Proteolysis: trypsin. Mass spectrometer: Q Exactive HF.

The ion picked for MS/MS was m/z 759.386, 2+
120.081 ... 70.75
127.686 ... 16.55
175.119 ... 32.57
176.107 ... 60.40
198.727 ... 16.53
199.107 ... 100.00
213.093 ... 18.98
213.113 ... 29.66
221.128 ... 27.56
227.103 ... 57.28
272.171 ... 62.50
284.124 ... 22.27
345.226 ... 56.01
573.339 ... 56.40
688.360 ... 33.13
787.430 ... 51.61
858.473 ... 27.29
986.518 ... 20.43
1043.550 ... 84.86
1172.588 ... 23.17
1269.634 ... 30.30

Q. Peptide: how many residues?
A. The peptide is 15 residues long.

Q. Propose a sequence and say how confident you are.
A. FTPEGGAAVDIDLGR
Probability: 99%
Other candidates: nothing close

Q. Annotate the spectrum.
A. TP internal 199.107; y11 1043.550; imm(F) 120.081; PE internal 227.103; y5 573.339; y3 345.226; y7 787.430; y6 688.360; y1 175.119; y13 1269.634; a2 221.128; y8 858.473; y12 1172.588; PEG internal 284.124; y10 986.518

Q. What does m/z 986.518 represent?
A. The annotation at m/z 986.518 is y10, which stands for the last 10 residues (GAAVDIDLGR), charge 1+.